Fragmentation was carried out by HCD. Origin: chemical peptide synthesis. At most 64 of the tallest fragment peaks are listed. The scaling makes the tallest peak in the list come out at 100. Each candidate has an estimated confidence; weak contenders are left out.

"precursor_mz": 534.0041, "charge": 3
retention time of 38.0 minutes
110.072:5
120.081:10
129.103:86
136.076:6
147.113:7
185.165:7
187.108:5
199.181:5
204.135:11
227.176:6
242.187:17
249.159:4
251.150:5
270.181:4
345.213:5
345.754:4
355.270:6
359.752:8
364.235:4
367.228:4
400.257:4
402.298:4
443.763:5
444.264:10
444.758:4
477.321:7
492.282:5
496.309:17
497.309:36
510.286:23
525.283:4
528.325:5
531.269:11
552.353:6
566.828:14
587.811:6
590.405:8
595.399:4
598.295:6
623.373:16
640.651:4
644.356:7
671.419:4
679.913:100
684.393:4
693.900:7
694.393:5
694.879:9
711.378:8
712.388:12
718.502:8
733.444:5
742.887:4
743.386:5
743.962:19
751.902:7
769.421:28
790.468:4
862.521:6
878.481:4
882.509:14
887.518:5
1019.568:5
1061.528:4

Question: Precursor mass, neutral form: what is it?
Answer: M = (m/z − 1.00728) × 3 = 1598.990 Da.

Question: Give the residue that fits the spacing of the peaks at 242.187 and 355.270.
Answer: That is a gap of 113.083, so it matches leucine or isoleucine (L/I) (residue mass 113.084).

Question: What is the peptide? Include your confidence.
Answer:
#1 LKLLLHLGSQPPVGK 0.99

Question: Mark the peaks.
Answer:
y1: 147.113
y2: 204.135
y4: 400.257
y5: 497.309
y5^2+: 249.159
y8: 769.421
y9: 882.509
y10: 1019.568
y10^2+: 510.286
y11^2+: 566.828
y12^2+: 623.373
y13^2+: 679.913
y14^2+: 743.962
y14^3+: 496.309
b2: 242.187
b3: 355.270
b6: 718.502
b6^2+: 359.752
b10^2+: 552.353
y1-H2O: 129.103
y2-NH3: 187.108
y7-H2O: 694.393
parent-NH3^3+: 528.325
internal LL-CO: 199.181
internal LL: 227.176
internal LH: 251.150
internal LLH: 364.235
internal LLLH: 477.321
Imm-H: 110.072